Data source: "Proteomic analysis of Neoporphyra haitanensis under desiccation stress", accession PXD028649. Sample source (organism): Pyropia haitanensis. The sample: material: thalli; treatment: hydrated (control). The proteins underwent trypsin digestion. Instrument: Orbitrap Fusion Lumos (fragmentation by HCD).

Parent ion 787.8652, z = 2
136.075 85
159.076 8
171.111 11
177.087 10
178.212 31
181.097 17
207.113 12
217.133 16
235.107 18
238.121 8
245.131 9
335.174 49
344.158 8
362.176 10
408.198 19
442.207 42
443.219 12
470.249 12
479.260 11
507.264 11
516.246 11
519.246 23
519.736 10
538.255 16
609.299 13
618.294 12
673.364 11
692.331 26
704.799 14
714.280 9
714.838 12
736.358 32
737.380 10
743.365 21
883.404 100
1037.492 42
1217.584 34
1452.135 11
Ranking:
* FPYVTQM(ox)PGPTYAS, 0.98
PTMs: oxidation on M7
Chemical formula: C73H103N15O22S
Mass error: +2.3 ppm
Bond coverage: 7 of 13
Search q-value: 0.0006
Labelled peaks:
b7	883.404
immonium Y	136.075
b9	1037.492
b11-18	1217.584
b6	736.358
y7	692.331
b3	408.198
y5	538.255
a2	217.133
internal-PGPTY	516.246
b4	507.264
y2	177.087
internal-PTY	362.176
b2	245.131
y2-18	159.076